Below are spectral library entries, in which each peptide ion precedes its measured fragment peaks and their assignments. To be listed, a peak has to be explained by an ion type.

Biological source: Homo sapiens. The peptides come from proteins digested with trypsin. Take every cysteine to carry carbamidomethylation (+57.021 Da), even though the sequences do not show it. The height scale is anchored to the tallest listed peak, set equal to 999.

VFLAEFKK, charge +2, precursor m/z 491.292
```text
72.0812 [737] imm(V)
84.0444 [17] imm(E-H2O)
84.0810 [109] imm(K-NH3)
86.0966 [259] imm(L/I)
120.0804 [902] imm(F)
129.1017 [370] y(1)-H2O
130.0855 [52] y(1)-NH3
147.1123 [78] y(1)
157.1322 [46] int LA-CO
185.1272 [113] int LA
201.0869 [30] int AE
219.1480 [999] a(2)
233.1637 [109] int FL-CO
247.1428 [445] b(2)
257.1956 [31] y(2)-H2O
261.1576 [53] int FL
275.2064 [154] y(2)
276.1692 [219] int FK
314.1693 [145] int LAE
348.1528 [54] int AEF
360.2263 [22] b(3)
368.2212 [46] y(6)++
405.2136 [20] int EFK
422.2744 [168] y(3)
433.2425 [58] y(7)-NH3++
441.7540 [82] y(7)++
461.2351 [90] int FLAE
533.3057 [38] y(4)-H2O
551.3196 [98] y(4)
604.3431 [30] y(5)-H2O
622.3531 [374] y(5)
717.4199 [17] y(6)-H2O
735.4349 [579] y(6)
882.5068 [122] y(7)
```
Confidence: 99%

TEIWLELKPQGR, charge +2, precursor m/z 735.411
```text
159.0915 [234] imm(W)
175.1185 [58] y(1)
203.1020 [215] a(2)
231.0965 [983] b(2)
242.1843 [36] int LK
243.1328 [82] int EI
272.1749 [210] int IW-CO
300.1698 [272] int IW
344.1797 [514] b(3)
429.2113 [129] int EIW
440.2217 [60] y(4)-NH3
457.2502 [964] y(4)
470.7807 [112] y(8)++
502.2622 [85] a(4)
512.2452 [71] b(4)-H2O
530.2567 [314] b(4)
542.2952 [73] int EIWL
555.3010 [56] y(9)-NH3++
563.8197 [453] y(9)++
585.3433 [395] y(5)
620.3604 [285] y(10)++
643.3438 [123] b(5)
698.4267 [640] y(6)
754.3702 [47] b(6)-H2O
772.3815 [112] b(6)
809.4595 [58] y(7)-H2O
810.4409 [84] y(7)-NH3
827.4701 [999] y(7)
923.5334 [54] y(8)-NH3
940.5532 [895] y(8)
1126.6339 [703] y(9)
1239.7059 [152] y(10)
```
Confidence: 99%

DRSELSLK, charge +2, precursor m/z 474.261
```text
84.0813 [706] imm(K-NH3)
86.0969 [999] imm(L/I)
88.0401 [76] a(1)
129.1023 [793] y(1)-H2O
130.0861 [625] y(1)-NH3
147.1126 [955] y(1)
242.1860 [74] y(2)-H2O
260.1964 [187] y(2)
272.1347 [60] b(2)
344.6659 [97] b(6)++
347.2266 [66] y(3)
416.7473 [386] y(7)++
465.7511 [86] precursor-NH3++
488.2112 [241] b(4)
573.2986 [137] a(5)
601.2910 [208] b(5)
660.3287 [120] a(6)
670.3146 [362] b(6)-H2O
688.3233 [731] b(6)
773.4132 [325] a(7)
801.4045 [280] b(7)
```
Confidence: 99%